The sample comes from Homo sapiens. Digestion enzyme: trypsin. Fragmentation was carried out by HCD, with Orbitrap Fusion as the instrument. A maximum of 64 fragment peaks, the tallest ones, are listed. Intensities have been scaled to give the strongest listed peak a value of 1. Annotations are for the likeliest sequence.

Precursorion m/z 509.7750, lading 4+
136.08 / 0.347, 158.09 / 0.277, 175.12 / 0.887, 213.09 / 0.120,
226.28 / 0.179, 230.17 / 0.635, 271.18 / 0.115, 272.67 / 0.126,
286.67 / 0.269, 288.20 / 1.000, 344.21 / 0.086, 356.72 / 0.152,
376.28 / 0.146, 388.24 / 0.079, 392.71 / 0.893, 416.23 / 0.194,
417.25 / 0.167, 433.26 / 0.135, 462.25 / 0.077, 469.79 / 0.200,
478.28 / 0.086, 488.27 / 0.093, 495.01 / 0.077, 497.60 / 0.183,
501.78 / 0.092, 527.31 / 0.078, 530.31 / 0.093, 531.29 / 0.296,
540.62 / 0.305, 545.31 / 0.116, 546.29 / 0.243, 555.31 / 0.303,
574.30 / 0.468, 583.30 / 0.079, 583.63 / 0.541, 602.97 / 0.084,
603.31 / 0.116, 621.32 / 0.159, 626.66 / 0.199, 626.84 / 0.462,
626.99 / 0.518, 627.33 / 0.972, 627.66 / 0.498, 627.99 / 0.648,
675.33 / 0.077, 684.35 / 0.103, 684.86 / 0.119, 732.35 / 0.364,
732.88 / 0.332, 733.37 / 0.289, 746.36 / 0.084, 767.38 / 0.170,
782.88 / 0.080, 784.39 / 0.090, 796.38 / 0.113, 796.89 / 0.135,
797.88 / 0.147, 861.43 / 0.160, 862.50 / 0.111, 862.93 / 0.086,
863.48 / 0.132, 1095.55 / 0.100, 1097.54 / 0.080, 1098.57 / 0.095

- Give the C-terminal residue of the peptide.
  Arginine, R.

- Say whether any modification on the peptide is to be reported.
  Yes, report a TMT 6/10/11-plex tag on the N-terminus and a TMT 6/10/11-plex tag on K7.

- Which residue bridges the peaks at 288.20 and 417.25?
  gap=129.05; residue=glutamate (E); residue mass=129.04

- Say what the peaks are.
  175.12 y1
288.20 y2
417.25 y3
546.29 y4
675.33 y5
732.35 y6
545.31 y7^2
626.84 y8^2
684.35 y9^2
732.88 y10^2
416.23 b2
286.67 b3^2
392.71 b5^2
497.60 b9^3
540.62 b10^3
583.63 b11^3
621.32 b12^3
158.09 y1-NH3
271.18 y2-NH3
555.31 b3-NH3
767.38 b5-NH3
388.24 a2
213.09 internal-PD
136.08 Y immonium
230.17 intact tag
684.86 y9^2 M+1

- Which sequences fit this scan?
  [TMT6plex]-GERPDYK[TMT6plex]GEEELR [0.99]

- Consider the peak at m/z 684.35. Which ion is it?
  The peak at m/z 684.35 is assigned to y9^2, which represents the last 9 residues (DYKGEEELR), charge 2+.